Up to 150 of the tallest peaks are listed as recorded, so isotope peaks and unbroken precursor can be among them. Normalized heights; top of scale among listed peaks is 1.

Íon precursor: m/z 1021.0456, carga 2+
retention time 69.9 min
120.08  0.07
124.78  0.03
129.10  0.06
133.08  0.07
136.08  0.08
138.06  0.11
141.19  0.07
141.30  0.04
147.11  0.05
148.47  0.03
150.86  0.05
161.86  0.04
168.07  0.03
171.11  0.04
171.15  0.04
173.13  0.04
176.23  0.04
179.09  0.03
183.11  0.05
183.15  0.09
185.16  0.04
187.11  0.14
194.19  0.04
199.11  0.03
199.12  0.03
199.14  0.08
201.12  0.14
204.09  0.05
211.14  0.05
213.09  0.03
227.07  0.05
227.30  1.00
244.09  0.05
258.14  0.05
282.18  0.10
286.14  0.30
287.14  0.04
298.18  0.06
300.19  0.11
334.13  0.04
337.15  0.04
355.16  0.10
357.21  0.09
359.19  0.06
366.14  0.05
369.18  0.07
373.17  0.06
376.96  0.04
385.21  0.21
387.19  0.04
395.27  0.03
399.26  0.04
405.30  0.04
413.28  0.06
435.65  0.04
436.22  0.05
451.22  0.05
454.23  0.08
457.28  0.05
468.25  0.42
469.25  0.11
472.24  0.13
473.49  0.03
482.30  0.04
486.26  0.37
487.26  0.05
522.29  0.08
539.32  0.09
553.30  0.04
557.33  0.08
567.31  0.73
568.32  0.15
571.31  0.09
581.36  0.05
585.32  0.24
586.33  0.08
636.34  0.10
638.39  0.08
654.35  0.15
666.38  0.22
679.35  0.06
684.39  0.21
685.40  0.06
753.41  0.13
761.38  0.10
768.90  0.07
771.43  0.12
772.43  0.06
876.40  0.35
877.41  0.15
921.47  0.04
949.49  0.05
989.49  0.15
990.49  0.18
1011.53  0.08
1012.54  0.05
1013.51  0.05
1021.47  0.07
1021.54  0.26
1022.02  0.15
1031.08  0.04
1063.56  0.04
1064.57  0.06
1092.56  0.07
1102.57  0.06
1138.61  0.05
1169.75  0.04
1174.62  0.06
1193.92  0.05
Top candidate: GDIVTVVSPALLDRETLEN, probability 0.99
Mods: none
Theoretical neutral mass: 2040.0739 Da
Mass error: +1.3 ppm
From protein: Cadherin-13 (CDH13, P55290)
Residues: 306-324
Measured neutral mass: 2040.077 Da
Residues whose order the peaks leave open: G1-I3, P9-A10, R14-N19
Peak identities: 761.38 is y6+; 876.40 is y7+; 989.49 is y8+; 1102.57 is y9+; 679.35 is y12++; 286.14 is b3+; 385.21 is b4+; 486.26 is b5+; 585.32 is b6+; 684.39 is b7+; 771.43 is b8+; 244.09 is y2-H2O+; 468.25 is b5-H2O+; 567.31 is b6-H2O+; 666.38 is b7-H2O+; 753.41 is b8-H2O+; 258.14 is a3+; 357.21 is a4+; 557.33 is a6+; 282.18 is internal PAL; 300.19 is internal VTV; 395.27 is internal PALL; 399.26 is internal VTVV; 413.28 is internal IVTV; 287.14 is b3+ isotope; 469.25 is b5-H2O+ isotope; 487.26 is b5+ isotope; 568.32 is b6-H2O+ isotope; 586.33 is b6+ isotope; 685.40 is b7+ isotope; 772.43 is b8+ isotope; 877.41 is y7+ isotope; 990.49 is y8+ isotope

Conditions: The specimen is from Homo sapiens. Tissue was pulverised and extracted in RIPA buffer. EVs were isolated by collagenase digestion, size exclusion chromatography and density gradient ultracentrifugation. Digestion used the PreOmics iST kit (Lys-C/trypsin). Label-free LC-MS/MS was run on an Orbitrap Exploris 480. Proteolysis was carried out with trypsin. The peptide ions were fragmented by HCD; the mass spectrometer was Orbitrap Exploris 480.